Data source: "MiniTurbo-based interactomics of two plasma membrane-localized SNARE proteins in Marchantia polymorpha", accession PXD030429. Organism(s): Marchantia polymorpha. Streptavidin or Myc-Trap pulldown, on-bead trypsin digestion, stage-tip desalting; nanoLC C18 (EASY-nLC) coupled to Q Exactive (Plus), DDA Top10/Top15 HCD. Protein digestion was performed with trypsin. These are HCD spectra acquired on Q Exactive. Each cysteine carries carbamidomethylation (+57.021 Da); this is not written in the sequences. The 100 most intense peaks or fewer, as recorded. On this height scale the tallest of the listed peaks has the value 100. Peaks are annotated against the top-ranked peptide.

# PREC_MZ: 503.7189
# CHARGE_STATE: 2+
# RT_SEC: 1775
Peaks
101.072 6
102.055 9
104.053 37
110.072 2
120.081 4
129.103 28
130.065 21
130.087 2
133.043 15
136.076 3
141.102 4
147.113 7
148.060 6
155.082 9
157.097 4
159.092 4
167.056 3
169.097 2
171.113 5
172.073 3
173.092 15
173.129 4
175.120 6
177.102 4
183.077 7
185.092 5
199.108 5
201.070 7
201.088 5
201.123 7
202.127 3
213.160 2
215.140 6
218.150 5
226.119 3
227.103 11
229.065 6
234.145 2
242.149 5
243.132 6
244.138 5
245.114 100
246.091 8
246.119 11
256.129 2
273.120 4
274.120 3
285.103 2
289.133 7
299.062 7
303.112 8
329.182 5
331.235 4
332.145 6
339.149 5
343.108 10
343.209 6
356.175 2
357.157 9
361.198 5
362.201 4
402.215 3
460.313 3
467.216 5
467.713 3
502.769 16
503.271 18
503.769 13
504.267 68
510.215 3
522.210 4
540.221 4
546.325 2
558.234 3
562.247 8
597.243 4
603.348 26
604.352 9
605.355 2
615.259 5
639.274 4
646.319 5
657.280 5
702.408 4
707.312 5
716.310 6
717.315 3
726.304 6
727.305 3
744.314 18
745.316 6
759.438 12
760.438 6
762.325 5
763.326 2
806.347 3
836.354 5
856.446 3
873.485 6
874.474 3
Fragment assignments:
| m/z | ion |
|---|---|
| 148.060 | y1 |
| 245.114 | y2 |
| 332.145 | y3 |
| 646.319 | y5 |
| 806.347 | y6 |
| 201.088 | b2 |
| 762.325 | b6 |
| 227.103 | y2-H2O |
| 183.077 | b2-H2O |
| 343.108 | b3-H2O |
| 657.280 | b5-H2O |
| 744.314 | b6-H2O |
| 102.055 | a1 |
| 173.092 | a2 |
| 402.215 | int(KWS) |
| 562.247 | int(CKWS) |
| 133.043 | C(cam) immonium |
| 159.092 | W immonium |
| 246.119 | y2 M+1 |
| 745.316 | b6-H2O M+1 |
| 763.326 | b6 M+1 |
Call: EACKWSPE, 95%
Modifications: only the fixed ones
Formula: C43H63N11O15S
Calculated mass: 1005.4226 Da
Explained intensity: 31%
Bonds covered: 5 of 7
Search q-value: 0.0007
Neutral mass: 1005.423 Da
Cleavage: one end was not made by the enzyme
Residues the ladder does not order: E1-A2, K4-W5